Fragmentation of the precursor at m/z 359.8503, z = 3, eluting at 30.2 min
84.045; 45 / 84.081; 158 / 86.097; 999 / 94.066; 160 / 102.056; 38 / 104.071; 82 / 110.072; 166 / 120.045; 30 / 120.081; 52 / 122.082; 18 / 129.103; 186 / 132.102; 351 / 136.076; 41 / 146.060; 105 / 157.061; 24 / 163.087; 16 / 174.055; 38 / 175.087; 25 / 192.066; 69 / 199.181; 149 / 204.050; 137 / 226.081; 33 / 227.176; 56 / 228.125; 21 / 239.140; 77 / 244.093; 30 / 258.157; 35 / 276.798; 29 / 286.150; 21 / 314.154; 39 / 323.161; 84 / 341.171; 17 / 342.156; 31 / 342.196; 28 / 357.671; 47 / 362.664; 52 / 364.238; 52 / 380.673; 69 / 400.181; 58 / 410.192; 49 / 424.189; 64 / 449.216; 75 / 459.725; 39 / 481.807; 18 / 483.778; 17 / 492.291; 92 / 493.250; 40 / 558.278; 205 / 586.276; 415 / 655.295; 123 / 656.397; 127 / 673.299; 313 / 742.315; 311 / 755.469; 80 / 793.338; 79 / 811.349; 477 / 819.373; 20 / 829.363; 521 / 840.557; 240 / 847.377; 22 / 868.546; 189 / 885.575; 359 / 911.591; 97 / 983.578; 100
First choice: REYHSSSVL
ID confidence: very strong, 99%
Chemical formula: C46H72N14O16 | Intensity explained: 46% | Cleavages seen: 7 of 8 | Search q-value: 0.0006 | Taxon: Homo sapiens | Precursor neutral mass: 1076.529 Da | Stretches of unproven order: R1-E2
Peaks accounted for: imm(E-H2O) (84.045), imm(L/I) (86.097), imm(E) (102.056), imm(H) (110.072), y1 (132.102), imm(Y) (136.076), a2 (258.157), b2 (286.150), b6^2 (380.673), b7^2 (424.189), b3 (449.216), a4 (558.278), b4 (586.276), b5-H2O (655.295), b5 (673.299), a7 (819.373), b7-H2O (829.363), b7 (847.377)

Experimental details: The specimen is from Homo sapiens. Sample details: extract: MHC class I immunoprecipitated peptides. Enzyme field: none; sample not digested. The mass spectrometer was orbitrap.